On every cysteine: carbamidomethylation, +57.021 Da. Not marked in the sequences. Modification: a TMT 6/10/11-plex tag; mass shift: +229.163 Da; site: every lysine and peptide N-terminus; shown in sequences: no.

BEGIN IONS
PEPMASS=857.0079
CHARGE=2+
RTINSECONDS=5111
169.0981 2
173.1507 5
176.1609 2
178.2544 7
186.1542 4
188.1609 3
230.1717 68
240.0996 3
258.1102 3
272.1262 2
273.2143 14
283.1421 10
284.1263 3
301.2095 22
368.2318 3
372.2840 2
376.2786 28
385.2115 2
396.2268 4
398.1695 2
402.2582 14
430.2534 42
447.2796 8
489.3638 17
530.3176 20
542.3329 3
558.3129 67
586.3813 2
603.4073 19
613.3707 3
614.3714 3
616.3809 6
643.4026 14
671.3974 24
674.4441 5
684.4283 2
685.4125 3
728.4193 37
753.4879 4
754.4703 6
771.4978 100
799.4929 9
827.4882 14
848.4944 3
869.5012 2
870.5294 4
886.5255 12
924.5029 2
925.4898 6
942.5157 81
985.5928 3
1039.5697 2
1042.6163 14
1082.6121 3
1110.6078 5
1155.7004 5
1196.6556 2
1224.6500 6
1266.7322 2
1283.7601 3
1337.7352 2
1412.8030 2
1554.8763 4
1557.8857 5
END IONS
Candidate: AEQIGVDPANLK (prob. 0.99)
Modified residues: only the fixed ones
Molecular formula: C70[13C]8H131N17[15N]2O23
Precursor error: +8.1 ppm
Source protein: Urocanate reductase (Dhaf_4309, B8FUP4)
Location: 367-378
Organism: Desulfitobacterium hafniense
Peptide ends: one end was not made by the enzyme
Ion assignments: y1 376.2786; y2 489.3638; y3 603.4073; y4 674.4441; y5 771.4978; y6 886.5255; y7 985.5928; y8 1042.6163; y9 1155.7004; y10 1283.7601; y11 1412.8030; b1 301.2095; b2 430.2534; b3 558.3129; b4 671.3974; b5 728.4193; b6 827.4882; b7 942.5157; b8 1039.5697; b9 1110.6078; b10 1224.6500; b11 1337.7352; y3-NH3 586.3813; y5-NH3 754.4703; y6-NH3 869.5012; y10-NH3 1266.7322; b7-H2O 924.5029; b7-NH3 925.4898; a1 273.2143; a2 402.2582; a3 530.3176; a4 643.4026; a6 799.4929; a9 1082.6121; a10 1196.6556; prec-NH3++ 848.4944; internal-PA 169.0981; internal-EQ-H2O 240.0996; internal-EQ 258.1102; internal-GVD 272.1262; internal-PAN 283.1421; internal-DPA 284.1263; internal-IGVD 385.2115; internal-PANL 396.2268; internal-DPAN 398.1695; intact tag 230.1717

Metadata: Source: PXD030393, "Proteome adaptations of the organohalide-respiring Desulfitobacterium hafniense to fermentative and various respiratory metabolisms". This sample is of Desulfitobacterium hafniense DCB-2 origin. Protease for the digest: trypsin. The measurements used Orbitrap Fusion Lumos as the mass spectrometer and HCD for fragmentation.